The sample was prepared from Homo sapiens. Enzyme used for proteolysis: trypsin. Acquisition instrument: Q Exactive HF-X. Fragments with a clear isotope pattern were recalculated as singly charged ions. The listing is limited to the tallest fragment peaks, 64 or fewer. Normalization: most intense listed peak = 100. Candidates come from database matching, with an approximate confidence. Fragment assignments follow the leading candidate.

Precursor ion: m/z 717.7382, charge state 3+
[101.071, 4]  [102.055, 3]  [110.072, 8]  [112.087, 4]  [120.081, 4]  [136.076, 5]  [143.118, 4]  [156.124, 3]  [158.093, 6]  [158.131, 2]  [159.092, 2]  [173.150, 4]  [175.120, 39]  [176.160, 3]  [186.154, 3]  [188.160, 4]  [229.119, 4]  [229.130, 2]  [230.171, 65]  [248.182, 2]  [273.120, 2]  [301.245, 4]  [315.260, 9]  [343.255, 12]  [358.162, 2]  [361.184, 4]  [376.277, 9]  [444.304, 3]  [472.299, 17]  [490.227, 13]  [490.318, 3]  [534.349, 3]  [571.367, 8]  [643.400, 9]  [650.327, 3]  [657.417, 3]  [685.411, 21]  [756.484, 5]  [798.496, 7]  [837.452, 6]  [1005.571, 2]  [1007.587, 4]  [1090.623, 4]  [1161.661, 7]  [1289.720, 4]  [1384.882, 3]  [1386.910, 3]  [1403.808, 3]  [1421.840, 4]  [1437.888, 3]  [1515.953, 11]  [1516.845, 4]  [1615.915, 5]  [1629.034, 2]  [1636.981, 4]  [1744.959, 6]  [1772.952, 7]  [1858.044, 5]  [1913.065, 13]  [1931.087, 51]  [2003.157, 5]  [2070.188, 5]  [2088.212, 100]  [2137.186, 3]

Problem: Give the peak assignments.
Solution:
101.071	Imm-Q
102.055	Imm-E
112.087	Imm-R-NH3
120.081	Imm-F
158.093	y1-NH3
175.120	y1
230.171	intact tag
315.260	a1
343.255	b1
444.304	a2
472.299	b2
571.367	b3
650.327	y5
657.417	a4
685.411	b4
798.496	b5
1007.587	y6
1090.623	y7-CH4SO
1161.661	y8-CH4SO
1289.720	y9-CH4SO
1437.888	b9-CH4SO
1516.845	y11-CH4SO
1615.915	y12-CH4SO
1636.981	b11-CH4SO
1744.959	y13-CH4SO

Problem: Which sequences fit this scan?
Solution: (tmt)-LEVNLQAM(ox)K(tmt)AQFER
Reliability: near certain
Other possibilities: none found

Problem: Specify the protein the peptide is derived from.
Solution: Myosin-9 (MYH9, P35579), residues 1558 to 1571.

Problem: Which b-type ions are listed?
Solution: b1, b2, b3, b4 and b5.